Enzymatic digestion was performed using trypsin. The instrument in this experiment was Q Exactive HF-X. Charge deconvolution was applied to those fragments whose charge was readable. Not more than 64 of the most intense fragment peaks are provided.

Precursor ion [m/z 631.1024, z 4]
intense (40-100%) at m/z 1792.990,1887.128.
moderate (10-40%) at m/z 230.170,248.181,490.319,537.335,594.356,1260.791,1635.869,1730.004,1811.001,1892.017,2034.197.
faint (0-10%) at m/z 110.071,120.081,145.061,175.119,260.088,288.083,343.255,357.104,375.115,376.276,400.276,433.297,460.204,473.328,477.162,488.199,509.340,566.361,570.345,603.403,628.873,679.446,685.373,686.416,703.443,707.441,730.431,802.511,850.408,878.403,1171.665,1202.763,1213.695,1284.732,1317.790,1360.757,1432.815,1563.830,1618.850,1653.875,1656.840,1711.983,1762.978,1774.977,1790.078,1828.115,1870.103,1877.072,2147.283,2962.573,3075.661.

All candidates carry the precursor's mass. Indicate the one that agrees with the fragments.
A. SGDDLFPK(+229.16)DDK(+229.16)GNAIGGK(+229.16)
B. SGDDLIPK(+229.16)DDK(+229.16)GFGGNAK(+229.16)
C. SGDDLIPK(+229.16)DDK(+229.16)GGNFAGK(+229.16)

Pick A, SGDDLFPK(+229.16)DDK(+229.16)GNAIGGK(+229.16). How many b and y ions does each candidate match? 15 for A, 7 for B and 8 for C.

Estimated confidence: 99%
Marked peaks:
* 376.28 = y1
* 433.30 = y2
* 490.32 = y3
* 603.40 = y4
* 1202.76 = y8
* 1317.79 = y9
* 1432.82 = y10
* 1790.08 = y11
* 1887.13 = y12
* 2034.20 = y13
* 2147.28 = y14
* 145.06 = b2
* 260.09 = b3
* 375.12 = b4
* 488.20 = b5
* 1870.10 = y12-NH3
* 357.10 = b4-H2O
* 460.20 = a5
* 288.08 = internal GDD
* 570.35 = internal PK(+229.16)D
* 685.37 = internal PK(+229.16)DD
* 120.08 = imm F
* 230.17 = tag ion